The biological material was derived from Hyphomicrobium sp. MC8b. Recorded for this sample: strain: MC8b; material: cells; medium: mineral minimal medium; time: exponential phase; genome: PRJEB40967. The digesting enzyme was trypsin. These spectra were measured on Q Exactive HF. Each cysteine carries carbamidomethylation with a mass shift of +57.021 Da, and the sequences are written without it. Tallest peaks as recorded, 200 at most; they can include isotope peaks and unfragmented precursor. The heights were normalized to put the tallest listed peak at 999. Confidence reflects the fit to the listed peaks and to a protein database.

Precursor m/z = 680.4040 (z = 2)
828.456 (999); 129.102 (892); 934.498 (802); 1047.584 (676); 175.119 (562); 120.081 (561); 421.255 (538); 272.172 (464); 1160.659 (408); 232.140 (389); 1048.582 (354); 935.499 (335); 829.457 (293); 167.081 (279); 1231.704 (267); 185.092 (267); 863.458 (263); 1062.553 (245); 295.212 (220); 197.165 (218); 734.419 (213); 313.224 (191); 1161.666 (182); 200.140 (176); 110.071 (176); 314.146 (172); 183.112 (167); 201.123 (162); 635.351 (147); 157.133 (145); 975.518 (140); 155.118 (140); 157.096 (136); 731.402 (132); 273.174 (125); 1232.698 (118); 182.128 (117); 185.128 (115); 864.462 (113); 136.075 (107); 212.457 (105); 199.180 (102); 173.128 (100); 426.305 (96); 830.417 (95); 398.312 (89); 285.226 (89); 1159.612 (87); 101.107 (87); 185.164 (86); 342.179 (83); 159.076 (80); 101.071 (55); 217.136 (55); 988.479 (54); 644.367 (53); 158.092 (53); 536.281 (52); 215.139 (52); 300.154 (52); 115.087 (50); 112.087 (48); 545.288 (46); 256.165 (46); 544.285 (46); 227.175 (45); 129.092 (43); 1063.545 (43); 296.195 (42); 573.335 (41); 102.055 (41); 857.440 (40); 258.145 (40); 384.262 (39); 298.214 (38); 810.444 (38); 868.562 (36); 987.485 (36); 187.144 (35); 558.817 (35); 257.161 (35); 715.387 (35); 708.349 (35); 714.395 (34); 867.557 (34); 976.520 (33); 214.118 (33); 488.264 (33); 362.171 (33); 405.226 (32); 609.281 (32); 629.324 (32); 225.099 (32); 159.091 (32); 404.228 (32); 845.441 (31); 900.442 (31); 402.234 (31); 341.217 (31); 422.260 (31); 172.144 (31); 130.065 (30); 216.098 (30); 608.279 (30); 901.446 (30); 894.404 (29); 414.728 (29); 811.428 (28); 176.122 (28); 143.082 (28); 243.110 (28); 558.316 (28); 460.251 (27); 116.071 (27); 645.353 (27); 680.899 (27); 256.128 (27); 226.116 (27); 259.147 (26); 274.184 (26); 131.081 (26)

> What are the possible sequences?
- KAILAEVVDFVR (0.99)

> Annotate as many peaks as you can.
a1 101.107
Imm-E 102.055
Imm-R-NH3 112.087
Imm-F 120.081
int. AI-CO 157.133
y1-NH3 158.092
a2 172.144
y1 175.119
y1 iso1 176.122
b2-H2O 182.128
b2-NH3 183.112
int. AI 185.128
int. IL-CO 199.180
b2 200.140
int. IL 227.175
y2-NH3 257.161
y2 274.184
a3 285.226
b3-H2O 295.212
b3-NH3 296.195
int. AIL 298.214
int. AEV 300.154
b3 313.224
int. VDF 362.171
a4 398.312
y3-NH3 404.228
y3 421.255
y3 iso1 422.260
b4 426.305
y4 536.281
y5 635.351
y6 734.419
y7-H2O 845.441
y7 863.458
y7 iso1 864.462
y8 934.498
y8 iso1 935.499
y9 1047.584
y9 iso1 1048.582
y10 1160.659
y10 iso1 1161.666
y11 1231.704
y11 iso1 1232.698

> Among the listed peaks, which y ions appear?
y1, y2, y3, y4, y5, y6, y7, y8, y9, y10 and y11.

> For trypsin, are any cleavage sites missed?
The enzyme failed to cut after K1, giving a count of 1.